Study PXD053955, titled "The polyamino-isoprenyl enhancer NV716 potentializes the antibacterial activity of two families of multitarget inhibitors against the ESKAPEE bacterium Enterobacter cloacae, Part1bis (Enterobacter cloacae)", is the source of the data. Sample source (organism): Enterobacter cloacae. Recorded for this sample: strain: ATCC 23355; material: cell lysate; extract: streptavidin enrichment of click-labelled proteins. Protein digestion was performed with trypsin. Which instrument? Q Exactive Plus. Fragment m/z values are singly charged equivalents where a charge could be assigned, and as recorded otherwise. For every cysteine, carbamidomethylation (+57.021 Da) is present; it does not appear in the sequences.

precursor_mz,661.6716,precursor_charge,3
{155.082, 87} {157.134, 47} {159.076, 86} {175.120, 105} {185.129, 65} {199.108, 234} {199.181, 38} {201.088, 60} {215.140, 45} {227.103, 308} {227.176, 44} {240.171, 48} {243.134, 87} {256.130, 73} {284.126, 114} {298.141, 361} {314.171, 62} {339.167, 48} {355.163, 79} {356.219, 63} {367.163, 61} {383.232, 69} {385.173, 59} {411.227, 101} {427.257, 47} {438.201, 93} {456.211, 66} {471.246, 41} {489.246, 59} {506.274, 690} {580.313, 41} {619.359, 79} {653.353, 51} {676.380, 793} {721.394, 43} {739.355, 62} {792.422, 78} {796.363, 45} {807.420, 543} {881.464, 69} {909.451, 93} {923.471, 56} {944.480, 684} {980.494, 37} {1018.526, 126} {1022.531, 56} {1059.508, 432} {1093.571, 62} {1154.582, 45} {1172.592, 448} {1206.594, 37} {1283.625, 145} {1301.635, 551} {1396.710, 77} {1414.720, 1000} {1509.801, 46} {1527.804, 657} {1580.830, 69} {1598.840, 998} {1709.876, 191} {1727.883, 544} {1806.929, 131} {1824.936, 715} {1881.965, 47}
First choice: TGPEAILELDHMGLPFSR
ID confidence: 0.99
Alternatives: -
Modifications: none; Precursor mass error: -0.1 ppm; Share of listed intensity explained: 92%; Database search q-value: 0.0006; Observed mass: 1981.993 Da
Peak annotations: 155.082: internal-GP, 157.134: internal-AI-CO, 159.076: b2, 175.120: y1, 185.129: internal-AI, 199.108: internal-PE-CO, 199.181: internal-IL-CO, 201.088: internal-EA, 215.140: internal-LE-CO, 227.103: internal-PE, 227.176: internal-IL, 243.134: internal-LE, 256.130: b3, 284.126: internal-GPE, 298.141: internal-PEA, 314.171: internal-EAI, 355.163: internal-GPEA, 356.219: internal-ILE, 367.163: b4-H2O, 385.173: b4, 411.227: internal-PEAI, 427.257: internal-EAIL, 438.201: b5-H2O, 456.211: b5, 471.246: internal-LELD, 489.246: y4-NH3, 506.274: y4, 619.359: y5, 653.353: internal-PEAILE, 676.380: y6, 807.420: y7, 944.480: y8, 1059.508: y9, 1154.582: y10-H2O, 1172.592: y10, 1283.625: y11-H2O, 1301.635: y11, 1396.710: y12-H2O, 1414.720: y12, 1509.801: y13-H2O, 1527.804: y13, 1580.830: y14-H2O, 1598.840: y14, 1709.876: y15-H2O, 1727.883: y15, 1806.929: y16-H2O, 1824.936: y16, 1881.965: y17